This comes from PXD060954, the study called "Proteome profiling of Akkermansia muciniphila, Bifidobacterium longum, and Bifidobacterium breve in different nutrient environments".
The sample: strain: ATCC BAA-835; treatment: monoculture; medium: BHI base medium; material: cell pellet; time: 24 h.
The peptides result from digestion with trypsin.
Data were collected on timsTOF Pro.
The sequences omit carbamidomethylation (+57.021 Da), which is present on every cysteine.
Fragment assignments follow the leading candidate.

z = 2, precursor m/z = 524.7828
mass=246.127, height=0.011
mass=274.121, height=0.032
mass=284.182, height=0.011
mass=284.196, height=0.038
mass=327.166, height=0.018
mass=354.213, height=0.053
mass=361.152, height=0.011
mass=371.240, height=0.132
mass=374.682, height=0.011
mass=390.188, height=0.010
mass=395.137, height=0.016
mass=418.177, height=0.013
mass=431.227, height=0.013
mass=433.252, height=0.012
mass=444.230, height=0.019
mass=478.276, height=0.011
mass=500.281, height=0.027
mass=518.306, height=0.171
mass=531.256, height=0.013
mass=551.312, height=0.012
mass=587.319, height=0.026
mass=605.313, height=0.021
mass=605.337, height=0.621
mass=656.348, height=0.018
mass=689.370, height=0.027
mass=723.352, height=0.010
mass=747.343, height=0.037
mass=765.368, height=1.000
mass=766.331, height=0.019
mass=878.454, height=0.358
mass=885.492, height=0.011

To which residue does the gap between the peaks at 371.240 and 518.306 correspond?
Taking the difference yields 147.066, in agreement with phenylalanine (F), residue mass 147.068.

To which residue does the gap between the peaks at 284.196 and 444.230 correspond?
Gap: 160.034 | Match: cysteine (C) with carbamidomethylation | Residue mass: 160.031

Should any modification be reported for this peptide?
No modification to report.

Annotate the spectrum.
* 371.240 = y(3)
* 518.306 = y(4)
* 605.337 = y(5)
* 765.368 = y(6)
* 878.454 = y(7)
* 284.196 = b(3)
* 444.230 = b(4)
* 531.256 = b(5)
* 354.213 = y(3)-17
* 587.319 = y(5)-18
* 246.127 = int(IC-28)
* 274.121 = int(IC)
* 361.152 = int(ICS)
* 395.137 = int(CSF)
* 431.227 = int(SFPV)

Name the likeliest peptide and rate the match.
GLICSFPVR - very high, 99%

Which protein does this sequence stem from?
Malate dehydrogenase (mdh, B2UKY5), residues 278 to 286.

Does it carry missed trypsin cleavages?
The peptide contains none.